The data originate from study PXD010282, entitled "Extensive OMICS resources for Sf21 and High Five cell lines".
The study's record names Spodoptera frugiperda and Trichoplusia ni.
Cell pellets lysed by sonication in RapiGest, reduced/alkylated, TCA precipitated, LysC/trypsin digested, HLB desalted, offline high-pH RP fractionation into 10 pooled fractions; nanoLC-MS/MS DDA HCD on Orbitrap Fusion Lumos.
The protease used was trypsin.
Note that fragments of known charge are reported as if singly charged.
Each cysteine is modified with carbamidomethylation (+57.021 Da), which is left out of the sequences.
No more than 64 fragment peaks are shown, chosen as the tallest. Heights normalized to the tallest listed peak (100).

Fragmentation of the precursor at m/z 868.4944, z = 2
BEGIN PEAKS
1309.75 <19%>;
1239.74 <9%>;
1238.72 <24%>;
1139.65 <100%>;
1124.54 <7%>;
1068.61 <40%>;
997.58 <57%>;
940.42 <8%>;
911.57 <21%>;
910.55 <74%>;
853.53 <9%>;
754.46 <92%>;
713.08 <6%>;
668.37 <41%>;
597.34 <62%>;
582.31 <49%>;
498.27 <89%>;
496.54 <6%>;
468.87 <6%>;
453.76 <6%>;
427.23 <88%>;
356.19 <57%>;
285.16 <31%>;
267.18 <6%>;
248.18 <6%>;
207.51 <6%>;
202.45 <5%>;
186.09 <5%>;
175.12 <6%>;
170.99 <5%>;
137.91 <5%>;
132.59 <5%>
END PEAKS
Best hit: (+43.01)-AAVAAAVAASGVPALVQAR
How sure: 0.90
Elemental formula: C75H130N24O23; Calculated monoisotopic mass: 1734.9741 Da; Mass error: +0.1 ppm; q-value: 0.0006; Observed mass: 1734.974 Da; Stretches of unproven order: A1-A2, P13-A18
Fragment matches:
175.12: y1
754.46: y7
853.53: y8
910.55: y9
997.58: y10
1068.61: y11
1139.65: y12
1238.72: y13
1309.75: y14
186.09: b2
285.16: b3
356.19: b4
427.23: b5
498.27: b6
597.34: b7
668.37: b8